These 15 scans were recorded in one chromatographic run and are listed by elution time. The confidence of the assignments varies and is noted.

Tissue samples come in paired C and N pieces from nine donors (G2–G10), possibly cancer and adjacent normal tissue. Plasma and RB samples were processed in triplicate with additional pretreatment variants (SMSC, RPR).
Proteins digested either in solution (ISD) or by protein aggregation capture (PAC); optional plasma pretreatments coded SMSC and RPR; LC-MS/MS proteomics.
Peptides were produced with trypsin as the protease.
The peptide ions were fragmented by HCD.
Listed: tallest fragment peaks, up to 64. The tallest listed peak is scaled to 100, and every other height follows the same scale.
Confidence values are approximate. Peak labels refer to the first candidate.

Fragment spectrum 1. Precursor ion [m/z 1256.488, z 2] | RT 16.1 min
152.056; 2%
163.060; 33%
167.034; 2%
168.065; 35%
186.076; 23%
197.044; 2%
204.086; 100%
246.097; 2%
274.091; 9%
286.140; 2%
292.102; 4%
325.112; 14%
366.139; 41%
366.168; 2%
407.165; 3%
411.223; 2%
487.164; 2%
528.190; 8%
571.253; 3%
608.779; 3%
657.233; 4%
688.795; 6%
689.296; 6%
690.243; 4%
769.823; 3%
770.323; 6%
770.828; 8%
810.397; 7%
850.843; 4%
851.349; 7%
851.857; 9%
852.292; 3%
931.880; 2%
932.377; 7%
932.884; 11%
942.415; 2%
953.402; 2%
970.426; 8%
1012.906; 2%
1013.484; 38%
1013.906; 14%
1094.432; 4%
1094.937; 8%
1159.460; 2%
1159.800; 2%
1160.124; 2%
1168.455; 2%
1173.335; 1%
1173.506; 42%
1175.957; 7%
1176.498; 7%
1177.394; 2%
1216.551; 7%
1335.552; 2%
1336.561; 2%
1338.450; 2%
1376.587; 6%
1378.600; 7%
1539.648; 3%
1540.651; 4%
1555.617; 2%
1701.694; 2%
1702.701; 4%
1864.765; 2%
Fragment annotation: 411.223 [y3 +TYK], 571.253 [y4 +C(cam)], 286.140 [b3 +DAV], 168.065 [ox HexNAc-2H2O], 186.076 [ox HexNAc-H2O], 204.086 [ox HexNAc], 366.139 [ox HexHexNAc], 528.190 [ox Hex2HexNAc], 688.795 [Y2²⁺], 769.823 [Y3²⁺], 850.843 [Y4²⁺], 931.880 [Y5²⁺], 970.426 [Y0], 1173.506 [Y1], 1376.587 [Y2], 689.296 [Y2²⁺ 13C], 851.349 [Y4²⁺ 13C], 851.857 [Y4²⁺ 13C2]
Rank 1: DAVNC(cam)TYK carrying about 1541 Da of N-glycan of unsettled composition, taking the precursor as the M+1 isotope peak, probability 0.90
Precursor neutral mass: 2510.961 Da

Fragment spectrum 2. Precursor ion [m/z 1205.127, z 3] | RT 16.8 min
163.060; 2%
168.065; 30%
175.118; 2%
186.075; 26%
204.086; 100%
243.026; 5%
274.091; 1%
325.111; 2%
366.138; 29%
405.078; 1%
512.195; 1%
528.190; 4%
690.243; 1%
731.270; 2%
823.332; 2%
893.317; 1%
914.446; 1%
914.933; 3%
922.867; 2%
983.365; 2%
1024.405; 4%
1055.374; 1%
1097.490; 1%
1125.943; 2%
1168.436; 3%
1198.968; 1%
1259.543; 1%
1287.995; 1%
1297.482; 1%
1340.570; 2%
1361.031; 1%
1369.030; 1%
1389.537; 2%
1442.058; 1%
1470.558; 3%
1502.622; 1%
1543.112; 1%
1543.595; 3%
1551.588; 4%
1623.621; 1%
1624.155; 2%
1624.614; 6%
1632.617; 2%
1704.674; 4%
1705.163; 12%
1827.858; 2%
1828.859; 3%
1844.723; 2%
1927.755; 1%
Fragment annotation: 175.118 [y1 +R], 823.332 [y7], 983.365 [y8 +C(cam)], 1168.436 [y10 +GQ], 1297.482 [y11 +E], 168.065 [ox HexNAc-2H2O], 186.075 [ox HexNAc-H2O], 204.086 [ox HexNAc], 366.138 [ox HexHexNAc], 512.195 [ox HexHexNAcFuc], 528.190 [ox Hex2HexNAc], 922.867 [Y0²⁺], 1024.405 [Y1²⁺], 1125.943 [Y2²⁺], 1198.968 [Y2+Fuc²⁺], 1287.995 [Y4²⁺], 1369.030 [Y5²⁺], 1844.723 [Y0]
Rank 1: FAN(HexNAc4Hex5Fuc1)NTEGQC(cam)GTC(cam)TNDR, probability 0.90
Bond coverage: 5 of 15
Precursor neutral mass: 3612.359 Da

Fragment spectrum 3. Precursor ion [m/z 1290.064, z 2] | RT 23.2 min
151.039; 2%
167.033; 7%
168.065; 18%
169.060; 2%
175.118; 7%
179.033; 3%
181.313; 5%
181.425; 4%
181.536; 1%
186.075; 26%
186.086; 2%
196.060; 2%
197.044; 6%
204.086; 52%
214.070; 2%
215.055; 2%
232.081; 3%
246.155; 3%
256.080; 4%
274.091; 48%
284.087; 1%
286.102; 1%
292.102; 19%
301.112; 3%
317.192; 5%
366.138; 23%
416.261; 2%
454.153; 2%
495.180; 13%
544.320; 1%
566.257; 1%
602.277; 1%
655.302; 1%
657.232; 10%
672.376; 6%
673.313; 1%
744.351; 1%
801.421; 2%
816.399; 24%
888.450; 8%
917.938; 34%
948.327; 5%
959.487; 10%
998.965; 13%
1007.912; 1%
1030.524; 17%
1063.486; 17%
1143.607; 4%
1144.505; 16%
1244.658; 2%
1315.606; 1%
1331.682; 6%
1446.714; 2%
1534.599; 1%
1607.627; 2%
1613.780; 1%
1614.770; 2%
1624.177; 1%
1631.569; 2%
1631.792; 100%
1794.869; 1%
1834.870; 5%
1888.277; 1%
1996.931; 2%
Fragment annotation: 175.118 [y1 +R], 246.155 [y2 +A], 317.192 [y3 +A], 416.261 [y4 +V], 544.320 [y5 +Q], 672.376 [y6 +Q], 801.421 [y7 +E], 888.450 [y8 +S], 959.487 [y9 +A], 1030.524 [y10 +A], 1143.607 [y11 +I], 1244.658 [y12 +T], 1331.682 [y13 +S], 1446.714 [y14 +D], 186.086 [b2 +GQ], 301.112 [b3 +D], 602.277 [b6 +STI], 673.313 [b7 +A], 744.351 [b8 +A], 1315.606 [b13], 169.060 [b2-NH3], 284.087 [b3-NH3], 655.302 [b7-H2O], 168.065 [ox HexNAc-2H2O], 186.075 [ox HexNAc-H2O], 204.086 [ox HexNAc], 274.091 [ox NeuAc-H2O], 292.102 [ox NeuAc], 366.138 [ox HexHexNAc], 657.232 [ox HexHexNAcNeuAc], 816.399 [Y0²⁺], 917.938 [Y1²⁺], 1631.792 [Y0], 1834.870 [Y1]
Rank 1: GQDSTIAASEQQVAAR and O-linked sugar of composition HexNAc1Hex1NeuAc2 (+947.323 Da), position not fixed by the fragments, probability 0.90
Precursor neutral mass: 2578.113 Da

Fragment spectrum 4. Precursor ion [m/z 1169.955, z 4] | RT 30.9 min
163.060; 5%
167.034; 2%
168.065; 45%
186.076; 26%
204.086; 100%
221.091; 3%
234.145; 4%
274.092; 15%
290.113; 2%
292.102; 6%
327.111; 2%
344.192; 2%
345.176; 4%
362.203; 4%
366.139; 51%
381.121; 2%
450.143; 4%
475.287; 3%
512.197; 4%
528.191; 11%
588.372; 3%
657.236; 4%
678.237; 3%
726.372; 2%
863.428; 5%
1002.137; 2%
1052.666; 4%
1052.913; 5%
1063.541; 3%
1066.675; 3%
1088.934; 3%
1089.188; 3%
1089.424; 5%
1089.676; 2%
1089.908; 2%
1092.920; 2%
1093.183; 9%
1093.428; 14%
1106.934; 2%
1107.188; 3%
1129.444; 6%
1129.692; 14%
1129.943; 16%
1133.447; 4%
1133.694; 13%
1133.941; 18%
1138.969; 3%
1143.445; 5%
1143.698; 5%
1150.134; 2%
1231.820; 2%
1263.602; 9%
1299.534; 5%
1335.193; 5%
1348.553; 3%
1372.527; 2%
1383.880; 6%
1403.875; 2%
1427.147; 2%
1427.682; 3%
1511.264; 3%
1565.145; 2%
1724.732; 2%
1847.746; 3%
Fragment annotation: 234.145 [y2 +SK], 362.203 [y3 +Q], 475.287 [y4 +I], 588.372 [y5 +L], 863.428 [y7 +C(cam)D], 1063.541 [y9 +TV], 221.091 [b2 +YG], 381.121 [b3 +C(cam)], 344.192 [y3-H2O], 345.176 [y3-NH3], 1565.145 [y26-H2O²⁺], 168.065 [ox HexNAc-2H2O], 186.076 [ox HexNAc-H2O], 204.086 [ox HexNAc], 366.139 [ox HexHexNAc], 528.191 [ox Hex2HexNAc], 1088.934 [Y3⁴⁺], 1129.444 [Y4⁴⁺], 1089.188 [Y3⁴⁺ 13C], 1129.692 [Y4⁴⁺ 13C], 1129.943 [Y4⁴⁺ 13C2]
Rank 1: YGC(cam)C(cam)PMPNATC(cam)C(cam)SDHLHC(cam)C(cam)PQDTVC(cam)DLIQSK, glycosylated (about 892 Da of glycan, composition uncertain), probability 0.90
Precursor neutral mass: 4675.791 Da

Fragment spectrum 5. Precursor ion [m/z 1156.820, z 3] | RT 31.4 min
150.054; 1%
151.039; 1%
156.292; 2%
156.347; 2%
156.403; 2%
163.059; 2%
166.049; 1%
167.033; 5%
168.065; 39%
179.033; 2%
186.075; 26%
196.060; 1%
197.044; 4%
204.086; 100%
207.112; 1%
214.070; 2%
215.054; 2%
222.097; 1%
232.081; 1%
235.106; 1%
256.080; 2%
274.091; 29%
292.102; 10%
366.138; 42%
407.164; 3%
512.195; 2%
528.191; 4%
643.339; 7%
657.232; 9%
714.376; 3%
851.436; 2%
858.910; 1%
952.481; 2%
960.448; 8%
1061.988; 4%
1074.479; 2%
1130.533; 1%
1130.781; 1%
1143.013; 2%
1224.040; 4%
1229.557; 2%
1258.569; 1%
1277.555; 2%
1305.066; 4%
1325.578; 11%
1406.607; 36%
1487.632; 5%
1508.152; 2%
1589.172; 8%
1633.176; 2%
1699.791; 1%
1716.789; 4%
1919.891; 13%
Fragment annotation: 643.339 [y6], 714.376 [y7 +A], 851.436 [y8 +H], 952.481 [y9 +T], 235.106 [b2 +SF], 1074.479 [b9], 1325.578 [b12-NH3], 207.112 [a2], 168.065 [ox HexNAc-2H2O], 186.075 [ox HexNAc-H2O], 204.086 [ox HexNAc], 274.091 [ox NeuAc-H2O], 292.102 [ox NeuAc], 366.138 [ox HexHexNAc], 528.191 [ox Hex2HexNAc], 657.232 [ox HexHexNAcNeuAc], 858.910 [Y0²⁺], 960.448 [Y1²⁺], 1061.988 [Y2²⁺], 1143.013 [Y3²⁺], 1224.040 [Y4²⁺], 1305.066 [Y5²⁺], 1919.891 [Y1]
Rank 1: SFMVNWTHAPGNVEK carrying about 1752 Da of N-glycan of unsettled composition, probability 0.90
Precursor neutral mass: 3467.438 Da

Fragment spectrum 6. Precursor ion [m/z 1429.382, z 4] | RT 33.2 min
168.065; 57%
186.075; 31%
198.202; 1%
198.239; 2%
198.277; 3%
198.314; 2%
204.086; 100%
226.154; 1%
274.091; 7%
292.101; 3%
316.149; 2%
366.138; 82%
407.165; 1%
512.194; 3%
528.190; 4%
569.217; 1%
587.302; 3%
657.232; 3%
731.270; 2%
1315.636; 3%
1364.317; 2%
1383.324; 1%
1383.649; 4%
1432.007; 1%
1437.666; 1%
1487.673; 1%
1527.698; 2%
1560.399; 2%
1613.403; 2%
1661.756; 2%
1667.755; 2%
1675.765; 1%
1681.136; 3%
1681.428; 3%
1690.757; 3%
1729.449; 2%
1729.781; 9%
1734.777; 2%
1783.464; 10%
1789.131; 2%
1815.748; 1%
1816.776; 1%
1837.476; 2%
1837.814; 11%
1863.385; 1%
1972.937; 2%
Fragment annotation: nothing assigned
Rank 1: no reliable match
Precursor neutral mass: 5713.499 Da

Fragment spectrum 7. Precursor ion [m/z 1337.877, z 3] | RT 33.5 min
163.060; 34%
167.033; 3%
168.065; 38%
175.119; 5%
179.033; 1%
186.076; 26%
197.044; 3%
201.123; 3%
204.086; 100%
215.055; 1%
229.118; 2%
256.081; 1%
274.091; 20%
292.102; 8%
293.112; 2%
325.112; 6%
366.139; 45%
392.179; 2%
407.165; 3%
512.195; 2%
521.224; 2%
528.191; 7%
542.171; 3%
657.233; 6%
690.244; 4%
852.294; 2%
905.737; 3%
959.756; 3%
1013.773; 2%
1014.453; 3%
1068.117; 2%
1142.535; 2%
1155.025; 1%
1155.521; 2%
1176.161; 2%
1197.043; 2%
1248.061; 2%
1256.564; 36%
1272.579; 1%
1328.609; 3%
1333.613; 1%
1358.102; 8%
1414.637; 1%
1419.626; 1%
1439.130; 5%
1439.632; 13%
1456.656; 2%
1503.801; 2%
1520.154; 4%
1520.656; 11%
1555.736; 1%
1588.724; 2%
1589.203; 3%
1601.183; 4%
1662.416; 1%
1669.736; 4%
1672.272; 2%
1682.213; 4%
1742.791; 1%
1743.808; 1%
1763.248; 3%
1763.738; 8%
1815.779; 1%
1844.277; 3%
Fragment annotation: 175.119 [y1 +R], 229.118 [b2 +DL], 392.179 [b3 +Y], 521.224 [b4 +E], 201.123 [a2], 168.065 [ox HexNAc-2H2O], 186.076 [ox HexNAc-H2O], 204.086 [ox HexNAc], 366.139 [ox HexHexNAc], 528.191 [ox Hex2HexNAc], 905.737 [Y2³⁺], 959.756 [Y3³⁺], 1013.773 [Y4³⁺], 1155.025 [Y0²⁺], 1256.564 [Y1²⁺], 1358.102 [Y2²⁺], 1439.130 [Y3²⁺], 1520.154 [Y4²⁺], 1601.183 [Y5²⁺], 293.112 [internal YE], 1155.521 [Y0²⁺ 13C], 1439.632 [Y3²⁺ 13C], 1520.656 [Y4²⁺ 13C]
Rank 1: DLYEYSWVQGPLHSNETDR with an N-glycan of about 1703 Da, composition not settled, probability 0.90
Precursor neutral mass: 4010.609 Da

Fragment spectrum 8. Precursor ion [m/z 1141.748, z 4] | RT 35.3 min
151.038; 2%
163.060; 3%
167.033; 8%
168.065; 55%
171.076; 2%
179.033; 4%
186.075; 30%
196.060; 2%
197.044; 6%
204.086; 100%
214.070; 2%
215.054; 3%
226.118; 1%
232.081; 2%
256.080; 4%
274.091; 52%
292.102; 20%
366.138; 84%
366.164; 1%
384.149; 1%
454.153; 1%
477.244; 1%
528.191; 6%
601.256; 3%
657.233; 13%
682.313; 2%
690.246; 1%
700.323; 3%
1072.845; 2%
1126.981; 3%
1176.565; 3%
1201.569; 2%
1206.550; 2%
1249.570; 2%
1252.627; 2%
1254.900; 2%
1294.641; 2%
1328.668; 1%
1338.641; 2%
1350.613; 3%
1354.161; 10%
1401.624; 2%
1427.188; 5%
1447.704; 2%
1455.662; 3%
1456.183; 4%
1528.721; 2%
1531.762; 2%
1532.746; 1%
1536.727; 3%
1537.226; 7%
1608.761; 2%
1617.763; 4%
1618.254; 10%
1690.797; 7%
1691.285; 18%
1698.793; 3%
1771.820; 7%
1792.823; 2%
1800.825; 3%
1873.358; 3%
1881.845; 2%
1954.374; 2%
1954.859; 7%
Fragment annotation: nothing assigned
Rank 1: no peptide assigned
Precursor neutral mass: 4562.963 Da

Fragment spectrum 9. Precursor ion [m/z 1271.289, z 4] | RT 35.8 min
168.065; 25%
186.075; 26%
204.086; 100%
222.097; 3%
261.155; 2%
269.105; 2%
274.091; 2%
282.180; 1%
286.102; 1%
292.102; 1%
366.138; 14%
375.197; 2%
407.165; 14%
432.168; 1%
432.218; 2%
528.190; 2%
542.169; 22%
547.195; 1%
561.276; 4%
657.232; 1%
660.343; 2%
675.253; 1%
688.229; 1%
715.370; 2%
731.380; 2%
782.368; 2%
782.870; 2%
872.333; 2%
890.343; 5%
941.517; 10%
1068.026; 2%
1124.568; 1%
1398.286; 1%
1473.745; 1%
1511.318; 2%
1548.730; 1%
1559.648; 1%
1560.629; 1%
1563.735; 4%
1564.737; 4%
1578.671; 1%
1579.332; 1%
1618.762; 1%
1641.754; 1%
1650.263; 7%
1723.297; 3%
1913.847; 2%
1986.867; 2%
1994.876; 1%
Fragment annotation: 261.155 [y3 +GGK], 375.197 [y4 +N], 561.276 [y5 +W], 660.343 [y6 +V], 731.380 [y7 +A], 941.517 [y9 +PI], 1473.745 [y14], 269.105 [b2 +MH], 432.168 [b3 +Y], 547.195 [b4 +D], 675.253 [b5 +Q], 890.343 [b7 +SQ], 872.333 [b7-H2O], 168.065 [ox HexNAc-2H2O], 186.075 [ox HexNAc-H2O], 204.086 [ox HexNAc], 274.091 [ox NeuAc-H2O], 292.102 [ox NeuAc], 366.138 [ox HexHexNAc], 528.190 [ox Hex2HexNAc], 657.232 [ox HexHexNAcNeuAc], 1650.263 [Y1²⁺], 1723.297 [Y1+Fuc²⁺], 1913.847 [Y4²⁺], 1994.876 [Y5²⁺], 282.180 [internal PIA]
Rank 1: MHYDQSQPPYYN(HexNAc3Hex4Fuc1NeuAc2)VTAM(ox)NVPIAVWNGGK, probability 0.90
Bond coverage: 12 of 26
Precursor neutral mass: 5081.127 Da

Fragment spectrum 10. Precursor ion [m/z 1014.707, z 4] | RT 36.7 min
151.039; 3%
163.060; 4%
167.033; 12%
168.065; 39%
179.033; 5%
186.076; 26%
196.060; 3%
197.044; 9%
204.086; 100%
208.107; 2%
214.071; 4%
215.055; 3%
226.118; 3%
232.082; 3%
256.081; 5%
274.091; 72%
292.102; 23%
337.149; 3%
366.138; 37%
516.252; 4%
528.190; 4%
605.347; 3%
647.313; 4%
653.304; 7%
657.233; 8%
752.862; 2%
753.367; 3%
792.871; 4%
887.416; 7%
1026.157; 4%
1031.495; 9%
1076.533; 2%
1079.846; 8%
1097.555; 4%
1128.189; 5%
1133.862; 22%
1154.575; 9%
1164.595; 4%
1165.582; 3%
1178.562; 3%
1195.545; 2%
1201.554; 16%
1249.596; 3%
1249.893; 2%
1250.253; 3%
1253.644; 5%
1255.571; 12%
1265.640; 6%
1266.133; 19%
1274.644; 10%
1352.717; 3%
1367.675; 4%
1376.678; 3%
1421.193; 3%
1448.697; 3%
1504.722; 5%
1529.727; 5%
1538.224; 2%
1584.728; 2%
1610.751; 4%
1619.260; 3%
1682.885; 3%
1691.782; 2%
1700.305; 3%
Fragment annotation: 653.304 [y5], 887.416 [y7 +PH], 1097.555 [y9 +PL], 1154.575 [y10 +G], 1253.644 [y11 +V], 1352.717 [y12 +V], 226.118 [b2 +QP], 208.107 [b2-H2O], 337.149 [b3-NH3], 647.313 [b6-NH3], 168.065 [ox HexNAc-2H2O], 186.076 [ox HexNAc-H2O], 204.086 [ox HexNAc], 274.091 [ox NeuAc-H2O], 292.102 [ox NeuAc], 366.138 [ox HexHexNAc], 528.190 [ox Hex2HexNAc], 657.233 [ox HexHexNAcNeuAc], 1079.846 [Y5³⁺], 1274.644 [Y1²⁺], 1538.224 [Y4²⁺], 1619.260 [Y5²⁺]
Rank 1: QPQPN(HexNAc3Hex5NeuAc1)VSELVVGPLPHPSYMR, probability 0.90
Bond coverage: 7 of 20
Precursor neutral mass: 4054.799 Da

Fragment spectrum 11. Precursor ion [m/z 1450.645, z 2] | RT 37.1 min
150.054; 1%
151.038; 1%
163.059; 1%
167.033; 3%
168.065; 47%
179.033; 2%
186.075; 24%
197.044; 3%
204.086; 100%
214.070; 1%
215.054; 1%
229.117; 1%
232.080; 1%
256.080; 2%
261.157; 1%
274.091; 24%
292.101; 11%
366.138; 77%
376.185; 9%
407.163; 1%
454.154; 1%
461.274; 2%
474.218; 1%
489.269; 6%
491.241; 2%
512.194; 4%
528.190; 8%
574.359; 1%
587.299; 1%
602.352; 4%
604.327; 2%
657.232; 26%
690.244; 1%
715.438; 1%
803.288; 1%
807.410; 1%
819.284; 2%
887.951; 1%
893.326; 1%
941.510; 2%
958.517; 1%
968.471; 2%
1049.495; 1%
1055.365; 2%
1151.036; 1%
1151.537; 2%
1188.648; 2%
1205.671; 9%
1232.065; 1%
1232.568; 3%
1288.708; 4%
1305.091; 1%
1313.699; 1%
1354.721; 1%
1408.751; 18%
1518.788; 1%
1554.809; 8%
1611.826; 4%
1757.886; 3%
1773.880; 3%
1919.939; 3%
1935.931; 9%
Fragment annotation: 491.241 [y4], 604.327 [y5 +L], 229.117 [b2 +LD], 376.185 [b3 +F], 489.269 [b4 +I], 602.352 [b5 +I], 715.438 [b6 +L], 958.517 [b8 +NE], 474.218 [y4-NH3], 587.299 [y5-NH3], 461.274 [a4], 574.359 [a5], 168.065 [ox HexNAc-2H2O], 186.075 [ox HexNAc-H2O], 204.086 [ox HexNAc], 274.091 [ox NeuAc-H2O], 292.101 [ox NeuAc], 366.138 [ox HexHexNAc], 512.194 [ox HexHexNAcFuc], 528.190 [ox Hex2HexNAc], 657.232 [ox HexHexNAcNeuAc], 968.471 [Y4²⁺], 1049.495 [Y5²⁺], 1205.671 [Y0], 1408.751 [Y1], 1554.809 [Y1+Fuc], 1611.826 [Y2], 1757.886 [Y2+Fuc], 1773.880 [Y3], 1935.931 [Y4], 261.157 [internal FI]
Rank 1: LDFIILN(HexNAc3Hex4Fuc1NeuAc1)ETK, probability 0.90
Bond coverage: 6 of 9
Precursor neutral mass: 2899.275 Da

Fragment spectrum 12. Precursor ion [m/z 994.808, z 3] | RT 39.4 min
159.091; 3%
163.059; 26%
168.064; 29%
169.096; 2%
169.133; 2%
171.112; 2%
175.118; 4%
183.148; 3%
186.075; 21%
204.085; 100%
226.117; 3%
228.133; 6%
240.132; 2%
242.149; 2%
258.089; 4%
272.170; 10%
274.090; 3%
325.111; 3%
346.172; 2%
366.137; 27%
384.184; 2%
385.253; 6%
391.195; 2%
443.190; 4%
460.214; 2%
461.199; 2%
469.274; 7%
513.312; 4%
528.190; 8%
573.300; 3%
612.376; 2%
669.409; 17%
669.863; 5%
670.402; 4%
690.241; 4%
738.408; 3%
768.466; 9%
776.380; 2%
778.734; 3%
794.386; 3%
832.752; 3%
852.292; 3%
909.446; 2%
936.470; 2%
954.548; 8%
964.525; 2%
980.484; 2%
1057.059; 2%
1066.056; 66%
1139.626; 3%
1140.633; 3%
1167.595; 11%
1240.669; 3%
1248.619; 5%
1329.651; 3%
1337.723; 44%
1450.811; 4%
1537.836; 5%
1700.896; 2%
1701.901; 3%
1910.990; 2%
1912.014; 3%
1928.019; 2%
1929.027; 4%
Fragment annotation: 175.118 [y1 +R], 272.170 [y2 +P], 385.253 [y3 +L], 513.312 [y4 +Q], 612.376 [y5 +V], 768.466 [y7 +VG], 954.548 [y8 +W], 1139.626 [y10 +GQ], 1240.669 [y11 +T], 1337.723 [y12 +P], 1450.811 [y13 +L], 1537.836 [y14 +S], 1700.896 [y15 +Y], 228.133 [b2 +LN], 391.195 [b3 +Y], 460.214 [b4-H2O], 461.199 [b4-NH3], 573.300 [b5-H2O], 168.064 [ox HexNAc-2H2O], 186.075 [ox HexNAc-H2O], 204.085 [ox HexNAc], 366.137 [ox HexHexNAc], 528.190 [ox Hex2HexNAc], 778.734 [Y2³⁺], 832.752 [Y3³⁺], 964.525 [Y0²⁺], 1066.056 [Y1²⁺], 1167.595 [Y2²⁺], 1248.619 [Y3²⁺], 1329.651 [Y4²⁺], 1928.019 [Y0], 242.149 [internal QL], 384.184 [internal PTGQ], 159.091 [W immonium], 1140.633 [y10 13C], 1701.901 [y15 13C], 1929.027 [Y0 13C]
Rank 1: LN(HexNAc2Hex4)YSLPTGQWVGVQLPR, probability 0.90
Bond coverage: 13 of 16
Precursor neutral mass: 2981.402 Da

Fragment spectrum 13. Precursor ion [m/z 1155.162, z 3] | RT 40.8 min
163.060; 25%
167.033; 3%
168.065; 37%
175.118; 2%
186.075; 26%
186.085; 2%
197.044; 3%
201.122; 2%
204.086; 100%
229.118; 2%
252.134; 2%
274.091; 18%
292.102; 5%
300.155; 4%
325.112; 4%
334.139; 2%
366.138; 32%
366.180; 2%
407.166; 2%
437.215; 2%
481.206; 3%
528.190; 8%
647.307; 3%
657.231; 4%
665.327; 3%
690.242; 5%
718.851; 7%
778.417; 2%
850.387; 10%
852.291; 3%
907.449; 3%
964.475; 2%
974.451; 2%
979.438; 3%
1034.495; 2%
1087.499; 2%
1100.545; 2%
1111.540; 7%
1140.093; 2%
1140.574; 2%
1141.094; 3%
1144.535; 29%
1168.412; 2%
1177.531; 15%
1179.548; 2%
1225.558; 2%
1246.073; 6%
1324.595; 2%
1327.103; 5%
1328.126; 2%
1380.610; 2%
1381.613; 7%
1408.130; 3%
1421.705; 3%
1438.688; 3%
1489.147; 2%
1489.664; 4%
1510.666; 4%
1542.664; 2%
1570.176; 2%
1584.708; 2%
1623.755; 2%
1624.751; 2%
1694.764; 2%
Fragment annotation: 175.118 [y1 +R], 647.307 [y6], 974.451 [y9 +PTE], 229.118 [b2 +LD], 300.155 [b3 +A], 665.327 [b6 +FFA], 778.417 [b7 +L], 907.449 [b8 +E], 964.475 [b9 +G], 1111.540 [b10 +F], 1438.688 [b13 +PTE], 201.122 [a2], 168.065 [ox HexNAc-2H2O], 186.075 [ox HexNAc-H2O], 204.086 [ox HexNAc], 366.138 [ox HexHexNAc], 528.190 [ox Hex2HexNAc], 1144.535 [Y1²⁺], 1246.073 [Y2²⁺], 1327.103 [Y3²⁺], 1408.130 [Y4²⁺], 1489.147 [Y5²⁺], 334.139 [internal DAF], 366.180 [internal AFF], 437.215 [internal AFFA], 481.206 [internal DAFF]
Rank 1: LDAFFALEGFPTEPNSSSR plus an N-glycan near 1378 Da; its composition is open, probability 0.90
Precursor neutral mass: 3462.464 Da

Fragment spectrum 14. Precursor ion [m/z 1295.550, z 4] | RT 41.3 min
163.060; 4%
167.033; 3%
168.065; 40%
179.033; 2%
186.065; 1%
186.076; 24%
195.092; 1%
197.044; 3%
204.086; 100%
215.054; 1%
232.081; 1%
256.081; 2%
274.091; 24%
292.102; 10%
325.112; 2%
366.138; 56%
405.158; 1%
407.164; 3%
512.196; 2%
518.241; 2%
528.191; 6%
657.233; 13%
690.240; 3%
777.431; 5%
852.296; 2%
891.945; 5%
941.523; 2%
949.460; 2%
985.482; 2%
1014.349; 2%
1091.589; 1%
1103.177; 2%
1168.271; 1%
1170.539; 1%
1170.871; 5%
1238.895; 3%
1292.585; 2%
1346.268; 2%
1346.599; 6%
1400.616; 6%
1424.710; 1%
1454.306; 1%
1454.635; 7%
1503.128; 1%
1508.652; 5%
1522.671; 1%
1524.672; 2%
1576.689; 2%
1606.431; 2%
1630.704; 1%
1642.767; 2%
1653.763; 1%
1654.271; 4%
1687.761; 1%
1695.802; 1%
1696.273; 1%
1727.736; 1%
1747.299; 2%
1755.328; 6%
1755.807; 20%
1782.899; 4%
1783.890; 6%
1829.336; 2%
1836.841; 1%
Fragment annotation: nothing assigned
Rank 1: unassigned
Precursor neutral mass: 5178.171 Da

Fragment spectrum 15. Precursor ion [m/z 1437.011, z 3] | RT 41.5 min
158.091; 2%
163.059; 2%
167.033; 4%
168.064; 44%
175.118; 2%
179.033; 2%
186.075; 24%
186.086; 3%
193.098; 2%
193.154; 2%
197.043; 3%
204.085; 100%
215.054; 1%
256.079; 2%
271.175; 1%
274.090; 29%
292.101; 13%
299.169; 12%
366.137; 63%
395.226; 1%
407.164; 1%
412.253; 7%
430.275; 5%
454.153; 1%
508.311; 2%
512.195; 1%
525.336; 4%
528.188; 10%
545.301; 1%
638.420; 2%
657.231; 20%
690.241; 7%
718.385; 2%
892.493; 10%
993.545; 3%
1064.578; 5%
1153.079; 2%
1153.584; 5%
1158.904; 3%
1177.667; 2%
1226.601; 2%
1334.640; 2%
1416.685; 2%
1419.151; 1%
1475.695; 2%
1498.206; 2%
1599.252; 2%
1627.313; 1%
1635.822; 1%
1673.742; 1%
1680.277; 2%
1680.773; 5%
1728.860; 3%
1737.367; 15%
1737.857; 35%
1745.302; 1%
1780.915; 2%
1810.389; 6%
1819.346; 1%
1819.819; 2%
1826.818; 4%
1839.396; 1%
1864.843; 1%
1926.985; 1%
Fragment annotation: 175.118 [y1 +R], 430.275 [y4 +ALA], 545.301 [y5 +D], 892.493 [y8 +PHL], 993.545 [y9 +T], 1064.578 [y10 +A], 1177.667 [y11 +I], 186.086 [b2 +NA], 299.169 [b3 +L], 412.253 [b4 +L], 525.336 [b5 +L], 638.420 [b6 +L], 1416.685 [b14], 395.226 [b4-NH3], 508.311 [b5-NH3], 158.091 [a2], 271.175 [a3], 168.064 [ox HexNAc-2H2O], 186.075 [ox HexNAc-H2O], 204.085 [ox HexNAc], 366.137 [ox HexHexNAc], 512.195 [ox HexHexNAcFuc], 528.188 [ox Hex2HexNAc], 1635.822 [Y0²⁺], 1737.367 [Y1²⁺], 1810.389 [Y1+Fuc²⁺], 1737.857 [Y1²⁺ 13C]
Rank 1: NALLLLADDGGFESGAYNNSAIATPHLDALAR, glycosylated (about 1038 Da of glycan, composition uncertain), probability 0.90
Precursor neutral mass: 4308.011 Da